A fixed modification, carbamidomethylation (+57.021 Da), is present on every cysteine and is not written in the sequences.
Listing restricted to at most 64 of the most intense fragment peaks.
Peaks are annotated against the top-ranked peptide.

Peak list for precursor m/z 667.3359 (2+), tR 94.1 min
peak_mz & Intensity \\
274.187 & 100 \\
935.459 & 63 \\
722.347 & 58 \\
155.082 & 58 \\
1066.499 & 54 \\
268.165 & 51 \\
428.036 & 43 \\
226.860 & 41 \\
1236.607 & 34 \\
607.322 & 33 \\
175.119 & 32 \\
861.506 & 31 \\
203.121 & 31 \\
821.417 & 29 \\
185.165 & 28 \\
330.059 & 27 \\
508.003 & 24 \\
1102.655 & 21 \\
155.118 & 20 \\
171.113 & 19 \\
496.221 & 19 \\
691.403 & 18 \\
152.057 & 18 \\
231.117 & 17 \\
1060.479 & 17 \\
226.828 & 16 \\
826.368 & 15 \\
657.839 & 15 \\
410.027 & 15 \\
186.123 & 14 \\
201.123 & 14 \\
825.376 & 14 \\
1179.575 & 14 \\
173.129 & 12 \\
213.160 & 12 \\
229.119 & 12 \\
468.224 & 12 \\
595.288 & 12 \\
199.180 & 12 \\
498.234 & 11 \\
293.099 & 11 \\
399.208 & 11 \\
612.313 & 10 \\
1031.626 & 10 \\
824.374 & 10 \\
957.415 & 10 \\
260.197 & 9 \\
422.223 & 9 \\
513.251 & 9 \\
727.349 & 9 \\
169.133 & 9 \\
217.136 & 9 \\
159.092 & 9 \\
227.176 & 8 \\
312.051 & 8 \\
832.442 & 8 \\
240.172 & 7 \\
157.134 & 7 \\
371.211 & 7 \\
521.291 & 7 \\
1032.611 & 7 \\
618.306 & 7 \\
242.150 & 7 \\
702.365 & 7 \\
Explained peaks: 175.119 y1, 274.187 y2, 607.322 y5, 722.347 y6, 821.417 y7, 935.459 y8, 1066.499 y9, 1179.575 y10, 1236.607 y11, 155.082 b2, 268.165 b3, 399.208 b4, 513.251 b5, 612.313 b6, 727.349 b7, 1060.479 b10, 496.221 b5-NH3, 595.288 b6-NH3, 240.172 a3, 371.211 a4, 171.113 int GL
Best hit: PGLMNVDFADVR
Assignment confidence: near certain, 99%
Monoisotopic mass: 1332.6496 Da | Mass error: +5.7 ppm | Share of listed intensity explained: 50% | Backbone bonds with an ion: 9 of 11 | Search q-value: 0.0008 | Protein: Cell division protein FtsZ (ftsZ, P0A9A8) | Position in protein: 203-214 | Taxon: Escherichia coli | Residues whose order the peaks leave open: F8-D10

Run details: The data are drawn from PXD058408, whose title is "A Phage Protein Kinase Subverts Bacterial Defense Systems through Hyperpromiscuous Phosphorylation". The sample was sourced from Escherichia coli. Recorded for this sample: material: cells. Proteolytic enzyme: trypsin. Fragmentation method: HCD.